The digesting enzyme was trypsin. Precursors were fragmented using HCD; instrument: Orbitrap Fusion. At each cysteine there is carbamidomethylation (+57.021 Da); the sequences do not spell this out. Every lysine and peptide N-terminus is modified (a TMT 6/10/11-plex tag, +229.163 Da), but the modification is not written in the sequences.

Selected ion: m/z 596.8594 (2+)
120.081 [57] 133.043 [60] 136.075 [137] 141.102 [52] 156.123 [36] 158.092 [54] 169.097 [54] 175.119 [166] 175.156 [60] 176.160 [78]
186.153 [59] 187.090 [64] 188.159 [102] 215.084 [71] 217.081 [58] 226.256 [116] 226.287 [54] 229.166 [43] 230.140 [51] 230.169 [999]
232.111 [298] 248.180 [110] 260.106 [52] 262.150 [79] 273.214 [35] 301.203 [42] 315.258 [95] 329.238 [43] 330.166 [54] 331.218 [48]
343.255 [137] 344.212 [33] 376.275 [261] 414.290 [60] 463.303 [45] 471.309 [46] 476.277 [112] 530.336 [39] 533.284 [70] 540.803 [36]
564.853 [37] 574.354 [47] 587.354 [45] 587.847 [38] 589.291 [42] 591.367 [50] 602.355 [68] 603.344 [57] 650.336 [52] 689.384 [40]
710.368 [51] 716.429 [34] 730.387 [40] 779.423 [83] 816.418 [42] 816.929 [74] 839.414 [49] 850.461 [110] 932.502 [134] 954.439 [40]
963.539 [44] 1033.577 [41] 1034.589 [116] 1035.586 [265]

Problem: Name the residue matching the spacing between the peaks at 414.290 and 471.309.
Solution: Measured gap 57.019 versus residue mass 57.021: a match to glycine (G).

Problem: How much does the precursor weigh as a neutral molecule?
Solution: A neutral mass of 1191.704 Da follows from (m/z − 1.00728) × 2.

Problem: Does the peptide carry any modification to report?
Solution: No, none to report.

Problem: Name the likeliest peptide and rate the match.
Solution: IAGMSQK - 99%

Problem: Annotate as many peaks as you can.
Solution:
ion	m/z
cleaved tag	230.169
a1	315.258
b1	343.255
y1	376.275
b2	414.290
b3	471.309
a4	574.354
parent-H2O++	587.847
y3	591.367
b4	602.355
b5	689.384
y5	779.423
y6	850.461